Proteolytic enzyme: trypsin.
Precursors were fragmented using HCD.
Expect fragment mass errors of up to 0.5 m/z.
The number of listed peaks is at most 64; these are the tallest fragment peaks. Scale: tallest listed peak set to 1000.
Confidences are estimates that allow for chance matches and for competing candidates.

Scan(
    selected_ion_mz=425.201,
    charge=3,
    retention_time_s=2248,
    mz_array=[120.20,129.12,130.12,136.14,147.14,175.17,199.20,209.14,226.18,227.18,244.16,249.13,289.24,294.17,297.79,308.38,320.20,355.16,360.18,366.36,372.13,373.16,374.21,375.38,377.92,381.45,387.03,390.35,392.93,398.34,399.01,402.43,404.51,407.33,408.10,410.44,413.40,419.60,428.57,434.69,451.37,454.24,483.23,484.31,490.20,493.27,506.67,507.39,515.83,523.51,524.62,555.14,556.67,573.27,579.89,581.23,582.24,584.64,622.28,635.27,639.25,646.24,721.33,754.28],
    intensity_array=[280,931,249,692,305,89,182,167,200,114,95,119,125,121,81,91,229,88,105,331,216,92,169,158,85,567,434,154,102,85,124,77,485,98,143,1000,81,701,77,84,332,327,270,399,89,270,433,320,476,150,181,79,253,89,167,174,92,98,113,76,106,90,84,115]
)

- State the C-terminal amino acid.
  Residue: lysine (K).

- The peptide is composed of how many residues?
  It has 9 residues.

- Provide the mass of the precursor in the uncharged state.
  Applying (m/z − 1.00728) × 3 yields 1272.581 Da.

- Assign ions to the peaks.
  129.12: y1-H2O | 419.60: p-H2O+++ | 515.83: y7++ | 387.03: y8+++ | 451.37: y6++ | 454.24: y3 | 147.14: y1 | 120.20: F immonium | 320.20: y4++ | 226.18: b2-H2O | 579.89: y8++ | 294.17: y2 | 754.28: y5 | 639.25: y4 | 244.16: b2 | 355.16: b3-H2O | 377.92: y5++ | 555.14: b8-H2O++ | 635.27: b5

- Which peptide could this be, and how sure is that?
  {"DKEFDK(cam)C(cam)FK": "90%"}

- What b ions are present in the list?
  b2 and b5.

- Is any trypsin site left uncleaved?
  Number missed: 1, directly after K2.